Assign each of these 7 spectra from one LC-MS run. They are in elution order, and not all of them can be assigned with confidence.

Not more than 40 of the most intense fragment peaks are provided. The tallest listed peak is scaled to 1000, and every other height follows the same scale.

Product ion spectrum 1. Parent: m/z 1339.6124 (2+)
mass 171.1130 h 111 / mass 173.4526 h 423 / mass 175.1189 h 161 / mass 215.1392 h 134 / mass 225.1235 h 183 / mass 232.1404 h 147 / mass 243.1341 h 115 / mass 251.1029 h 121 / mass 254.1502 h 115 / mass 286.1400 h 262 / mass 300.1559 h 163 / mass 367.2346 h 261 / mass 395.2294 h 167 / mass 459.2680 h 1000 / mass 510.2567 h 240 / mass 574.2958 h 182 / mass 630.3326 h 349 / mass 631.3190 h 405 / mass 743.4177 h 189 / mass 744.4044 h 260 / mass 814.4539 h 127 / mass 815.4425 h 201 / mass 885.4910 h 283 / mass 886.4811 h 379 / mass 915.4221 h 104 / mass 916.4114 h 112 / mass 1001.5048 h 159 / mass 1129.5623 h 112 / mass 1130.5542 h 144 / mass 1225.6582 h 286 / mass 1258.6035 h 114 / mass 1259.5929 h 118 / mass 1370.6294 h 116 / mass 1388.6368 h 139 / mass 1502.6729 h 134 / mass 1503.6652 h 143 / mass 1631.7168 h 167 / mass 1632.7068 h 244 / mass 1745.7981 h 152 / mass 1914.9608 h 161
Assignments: 175.12 [y(1)], 232.14 [y(2)], 459.27 [y(5)], 574.30 [y(6)], 631.32 [y(7)], 744.40 [y(8)], 815.44 [y(9)], 886.48 [y(10)], 1001.50 [y(11)], 1130.55 [y(12)], 1259.59 [y(13)], 1388.64 [y(14)], 1503.67 [y(15)], 1632.71 [y(16)], 1745.80 [y(17)], 243.13 [b(2)], 300.16 [b(3)], 1370.63 [y(14)-H2O], 225.12 [b(2)-H2O], 395.23 [b(4)-H2O], 510.26 [b(5)-H2O], 915.42 [b(8)-H2O], 916.41 [b(8)-NH3], 215.14 [a(2)], 171.11 [internal LG], 286.14 [internal GID]
Assignment: ELGIDYNQIEDEEEDAALGN[+0.9840]GGLGR - high, 99%
Mods: deamidation on N20 | Explained intensity: 66% | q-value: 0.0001 | Source protein: Alpha-1,4 glucan phosphorylase (glgP, D5RDL7) | Protein positions: 118-142 | Order taken from the database: E1-L2, I4-Q8, G21-L23

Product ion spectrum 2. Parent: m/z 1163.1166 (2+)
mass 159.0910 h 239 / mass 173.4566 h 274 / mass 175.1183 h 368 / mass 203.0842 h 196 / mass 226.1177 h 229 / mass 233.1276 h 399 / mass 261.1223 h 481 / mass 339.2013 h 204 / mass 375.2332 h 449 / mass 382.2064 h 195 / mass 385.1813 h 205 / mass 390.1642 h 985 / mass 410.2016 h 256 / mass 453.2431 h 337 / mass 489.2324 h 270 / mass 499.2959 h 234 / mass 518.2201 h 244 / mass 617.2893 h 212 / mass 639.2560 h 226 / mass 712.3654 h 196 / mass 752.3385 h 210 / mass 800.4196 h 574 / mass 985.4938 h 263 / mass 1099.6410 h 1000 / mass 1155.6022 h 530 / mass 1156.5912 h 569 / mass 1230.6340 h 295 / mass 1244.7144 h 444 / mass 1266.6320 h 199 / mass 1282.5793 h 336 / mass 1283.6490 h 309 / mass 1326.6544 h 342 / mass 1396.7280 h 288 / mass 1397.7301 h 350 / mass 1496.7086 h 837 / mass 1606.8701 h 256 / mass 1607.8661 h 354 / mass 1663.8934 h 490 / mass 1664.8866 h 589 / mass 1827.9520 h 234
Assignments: 175.12 [y(1)], 375.23 [y(3)], 800.42 [y(7)], 985.49 [y(9)], 1155.60 [y(11)], 1397.73 [y(13)], 1607.87 [y(15)], 1664.89 [y(16)], 1827.95 [y(17)], 1266.63 [y(12)-H2O], 410.20 [b(5)-NH3], 382.21 [internal NAPV]
Assignment: LAGANAYGPIIQ[+0.9840]GLNAPVNDLSR - very low, 30%; alternatively LAGAN[+0.9840]AYGPIIQGLNAPVNDLSR - very low, 15%
Localization is not certain.

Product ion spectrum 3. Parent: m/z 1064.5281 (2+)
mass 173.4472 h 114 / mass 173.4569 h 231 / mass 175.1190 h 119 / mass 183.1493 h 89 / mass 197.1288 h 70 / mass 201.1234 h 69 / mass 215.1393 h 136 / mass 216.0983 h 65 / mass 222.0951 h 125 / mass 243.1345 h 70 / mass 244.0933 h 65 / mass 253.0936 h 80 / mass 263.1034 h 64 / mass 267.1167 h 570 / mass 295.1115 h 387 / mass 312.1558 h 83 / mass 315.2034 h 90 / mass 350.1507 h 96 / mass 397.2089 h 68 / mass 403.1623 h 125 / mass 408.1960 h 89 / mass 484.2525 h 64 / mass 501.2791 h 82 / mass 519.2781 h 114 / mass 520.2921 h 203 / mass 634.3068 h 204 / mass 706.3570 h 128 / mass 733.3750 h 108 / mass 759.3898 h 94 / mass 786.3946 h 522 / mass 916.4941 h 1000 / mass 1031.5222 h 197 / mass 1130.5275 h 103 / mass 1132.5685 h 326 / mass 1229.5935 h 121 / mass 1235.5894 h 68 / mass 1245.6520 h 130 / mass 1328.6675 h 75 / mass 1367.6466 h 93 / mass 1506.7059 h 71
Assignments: 175.12 [y(1)], 501.28 [y(4)], 786.39 [y(7)], 1130.53 [y(11)], 1229.59 [y(12)], 1328.67 [y(13)], 484.25 [y(4)-NH3]
Assignment: AQMDGAILVVSAADGPMPQTR - fairly high, 90%
Mods: none | Explained intensity: 17% | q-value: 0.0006 | Source protein: Elongation factor Tu (tuf, Q8R603) | Protein positions: 97-117 | Order taken from the database: A1-L8, S11-D14, G15-M17, P18-T20

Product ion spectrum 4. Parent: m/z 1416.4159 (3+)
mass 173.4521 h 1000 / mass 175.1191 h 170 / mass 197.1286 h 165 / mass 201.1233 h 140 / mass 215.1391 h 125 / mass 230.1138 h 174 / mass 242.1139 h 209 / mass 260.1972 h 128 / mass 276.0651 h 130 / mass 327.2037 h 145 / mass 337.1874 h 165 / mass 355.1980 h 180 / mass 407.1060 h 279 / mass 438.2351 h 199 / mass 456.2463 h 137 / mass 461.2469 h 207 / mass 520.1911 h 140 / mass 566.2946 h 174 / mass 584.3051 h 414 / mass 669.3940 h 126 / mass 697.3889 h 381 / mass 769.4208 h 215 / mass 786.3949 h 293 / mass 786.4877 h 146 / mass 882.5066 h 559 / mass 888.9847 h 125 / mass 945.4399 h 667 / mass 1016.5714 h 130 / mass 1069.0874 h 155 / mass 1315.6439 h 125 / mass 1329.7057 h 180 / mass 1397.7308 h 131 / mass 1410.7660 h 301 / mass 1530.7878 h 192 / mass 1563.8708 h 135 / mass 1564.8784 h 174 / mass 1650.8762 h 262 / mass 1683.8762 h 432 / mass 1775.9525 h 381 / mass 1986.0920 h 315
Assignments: 175.12 [y(1)], 786.49 [y(7)], 1016.57 [y(9)], 1563.87 [y(14)], 1775.95 [y(16)], 1986.09 [y(18)], 769.42 [b(8)], 882.51 [b(9)], 242.11 [internal PGS], 355.20 [internal PGSI], 456.25 [internal PGSIT], 584.31 [internal PGSITQ], 1564.88 [y(14) iso1]
Assignment: GKPGSITQIPILTM[+15.9949]PEDDITHPIPDLTGYITEGQIILSR picked at isotope +1 - low, 60%

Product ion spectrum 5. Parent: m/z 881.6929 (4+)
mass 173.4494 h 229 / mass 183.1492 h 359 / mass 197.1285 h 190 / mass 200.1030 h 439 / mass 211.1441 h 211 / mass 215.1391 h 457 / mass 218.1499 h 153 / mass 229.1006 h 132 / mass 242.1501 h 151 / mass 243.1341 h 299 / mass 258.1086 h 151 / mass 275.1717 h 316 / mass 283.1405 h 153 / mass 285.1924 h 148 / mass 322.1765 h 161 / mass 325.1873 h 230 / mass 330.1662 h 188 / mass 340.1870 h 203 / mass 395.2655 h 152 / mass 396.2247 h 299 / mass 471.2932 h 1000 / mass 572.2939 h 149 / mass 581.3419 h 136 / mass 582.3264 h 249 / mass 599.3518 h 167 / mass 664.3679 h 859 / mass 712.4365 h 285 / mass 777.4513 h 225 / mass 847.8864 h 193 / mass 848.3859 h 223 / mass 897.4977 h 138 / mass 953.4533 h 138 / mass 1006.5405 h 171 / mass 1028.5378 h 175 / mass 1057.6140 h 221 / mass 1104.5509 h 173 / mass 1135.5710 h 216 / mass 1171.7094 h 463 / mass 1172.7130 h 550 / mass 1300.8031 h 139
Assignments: 218.15 [y(2)], 275.17 [y(3)], 471.29 [y(5)], 599.35 [y(6)], 712.44 [y(7)], 1006.54 [y(9)], 243.13 [b(2)], 340.19 [b(3)], 582.33 [y(6)-NH3], 322.18 [b(3)-H2O], 215.14 [a(2)], 325.19 [internal QPV]
Assignment: ELPLPMMNILNGGAHADSAVDLQEFM[+15.9949]IQPVGAK picked at isotope +1 - medium, 70%; alternatively ELPLPMMNILN[+0.9840]GGAHADSAVDLQEFM[+15.9949]IQPVGAK - very low, 15%
The 1 Da shift has two readings: isotope or deamidation.
Source protein: Enolase (eno, Q8RI55) | Protein positions: 141-173

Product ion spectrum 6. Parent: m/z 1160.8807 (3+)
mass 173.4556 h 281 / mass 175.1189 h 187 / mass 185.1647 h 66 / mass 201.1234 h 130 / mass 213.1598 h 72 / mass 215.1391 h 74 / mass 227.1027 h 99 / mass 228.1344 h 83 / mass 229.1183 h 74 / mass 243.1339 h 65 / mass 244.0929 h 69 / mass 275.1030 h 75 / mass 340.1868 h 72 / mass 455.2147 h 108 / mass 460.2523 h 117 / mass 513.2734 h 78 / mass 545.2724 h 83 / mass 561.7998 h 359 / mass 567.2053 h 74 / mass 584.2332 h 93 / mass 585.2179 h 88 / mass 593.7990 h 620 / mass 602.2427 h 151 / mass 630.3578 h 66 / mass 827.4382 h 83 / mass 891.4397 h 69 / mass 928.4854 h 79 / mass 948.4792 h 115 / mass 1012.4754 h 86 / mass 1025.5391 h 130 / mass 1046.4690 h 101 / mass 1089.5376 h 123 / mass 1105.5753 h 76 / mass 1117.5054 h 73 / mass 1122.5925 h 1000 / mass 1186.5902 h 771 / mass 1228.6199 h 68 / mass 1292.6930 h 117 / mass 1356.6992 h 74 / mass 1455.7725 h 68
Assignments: 175.12 [y(1)], 460.25 [y(4)], 630.36 [y(6)], 891.44 [y(9)], 1089.54 [y(11)], 545.27 [y(11)++], 1186.59 [y(12)], 593.80 [y(12)++], 1356.70 [y(14)], 602.24 [b(6)], 827.44 [y(9)-CH4SO], 928.49 [y(10)-CH4SO], 1025.54 [y(11)-CH4SO], 513.27 [y(11)-CH4SO++], 1122.59 [y(12)-CH4SO], 561.80 [y(12)-CH4SO++], 1292.69 [y(14)-CH4SO], 584.23 [b(6)-H2O], 585.22 [b(6)-NH3], 228.13 [internal GIG], 340.19 [internal PEI], 455.21 [internal PEID]
Assignment: GNEEATPEIDESFVEALEYGLPPTGGM[+15.9949]GIGIDR picked at isotope +1 - fairly high, 90%
Mods: oxidation on M27 | Explained intensity: 73% | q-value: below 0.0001 | Source protein: Lysine--tRNA ligase (lysS, Q8RG52) | Protein positions: 437-469 | Order taken from the database: G1-T6, P7-Y19, G20-L21, P23-T24, G25-M27, G28-I29, G30-D32

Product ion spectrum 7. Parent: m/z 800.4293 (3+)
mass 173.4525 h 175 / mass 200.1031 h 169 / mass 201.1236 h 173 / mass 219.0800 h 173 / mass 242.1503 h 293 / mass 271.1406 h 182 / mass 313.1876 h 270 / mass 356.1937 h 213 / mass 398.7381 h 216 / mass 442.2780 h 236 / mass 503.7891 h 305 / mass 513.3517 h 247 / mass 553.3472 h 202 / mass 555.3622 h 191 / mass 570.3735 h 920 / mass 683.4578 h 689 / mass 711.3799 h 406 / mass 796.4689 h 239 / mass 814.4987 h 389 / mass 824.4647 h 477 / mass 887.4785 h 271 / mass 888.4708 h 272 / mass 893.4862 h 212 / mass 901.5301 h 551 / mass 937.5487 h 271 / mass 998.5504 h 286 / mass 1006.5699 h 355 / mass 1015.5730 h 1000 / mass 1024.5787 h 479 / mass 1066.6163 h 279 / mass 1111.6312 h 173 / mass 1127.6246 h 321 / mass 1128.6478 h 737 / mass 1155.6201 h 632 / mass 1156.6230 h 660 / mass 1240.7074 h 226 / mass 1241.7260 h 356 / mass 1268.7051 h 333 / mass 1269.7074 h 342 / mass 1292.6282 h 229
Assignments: 888.47 [y(7)], 1292.63 [y(11)], 201.12 [y(2)-NH3]
Assignment: IGIAAQALGIAQGAFEH[+57.0215]ALEYAK - very low, 35%

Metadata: The sample was taken from Fusobacterium nucleatum subsp. nucleatum ATCC 23726. The study maps transcript 5' and 3' ends in Fusobacterium nucleatum and characterises FoxJ, a sigma E-dependent small RNA. Proteomics compared cells overexpressing FoxJ from a plasmid with empty-plasmid controls, by analysis of an excised SDS gel band and by label-free total proteome analysis. Sample details: strain: ATCC 23726; material: cells; genome: NZ_CP028109.1. Protein digestion was performed with trypsin. Instrument: Orbitrap Fusion, HCD.